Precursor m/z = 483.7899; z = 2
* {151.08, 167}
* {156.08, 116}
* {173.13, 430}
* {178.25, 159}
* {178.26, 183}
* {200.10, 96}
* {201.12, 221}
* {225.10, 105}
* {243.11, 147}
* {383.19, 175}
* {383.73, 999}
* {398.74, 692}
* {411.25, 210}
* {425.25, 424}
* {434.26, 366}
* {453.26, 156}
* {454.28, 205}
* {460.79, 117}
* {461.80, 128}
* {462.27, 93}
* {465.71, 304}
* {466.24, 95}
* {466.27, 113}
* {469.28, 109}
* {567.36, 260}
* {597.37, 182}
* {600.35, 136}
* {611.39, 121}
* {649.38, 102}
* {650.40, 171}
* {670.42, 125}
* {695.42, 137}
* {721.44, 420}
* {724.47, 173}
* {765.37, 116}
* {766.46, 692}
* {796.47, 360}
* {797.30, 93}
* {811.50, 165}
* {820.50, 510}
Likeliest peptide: AVAQKLLSH
How sure: 99%
Other possibilities: none
PTMs: none
Elemental formula: C43H75N13O12
Mass error: -0.6 ppm
Intensity explained: 23%
Bonds covered: 6 of 8
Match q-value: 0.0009
Protein match: Protein GREB1 (GREB1, Q4ZG55)
Residues: 666-674
Measured neutral mass: 965.565 Da
Matched peaks:
* {151.08, 167} ?
* {156.08, 116} y1
* {173.13, 430} ?
* {178.25, 159} ?
* {178.26, 183} ?
* {200.10, 96} ?
* {201.12, 221} ?
* {225.10, 105} y2-H2O
* {243.11, 147} y2
* {383.19, 175} ?
* {383.73, 999} ?
* {398.74, 692} y7++
* {411.25, 210} ?
* {425.25, 424} ?
* {434.26, 366} ?
* {453.26, 156} ?
* {454.28, 205} ?
* {460.79, 117} ?
* {461.80, 128} ?
* {462.27, 93} ?
* {465.71, 304} ?
* {466.24, 95} ?
* {466.27, 113} ?
* {469.28, 109} y4
* {567.36, 260} ?
* {597.37, 182} y5
* {600.35, 136} ?
* {611.39, 121} b6
* {649.38, 102} ?
* {650.40, 171} ?
* {670.42, 125} ?
* {695.42, 137} ?
* {721.44, 420} ?
* {724.47, 173} b7
* {765.37, 116} ?
* {766.46, 692} ?
* {796.47, 360} y7
* {797.30, 93} ?
* {811.50, 165} b8
* {820.50, 510} ?
Another precursor seems to contribute: TVRPPVAVK, charge 2, m/z 483.81; its peaks: 201.12 b2, 454.28 b4, 650.40 b6, 721.44 b7, 820.50 b8

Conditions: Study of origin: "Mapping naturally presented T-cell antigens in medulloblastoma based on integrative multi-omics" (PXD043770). Material from Homo sapiens was analysed. Sample details: material: brain tumor tissue; clinical group: medulloblastoma; extract: HLA class I immunoprecipitation (W6/32). There was no protease digestion in this experiment. Fragmentation was carried out by CID, with Orbitrap Fusion Lumos as the instrument.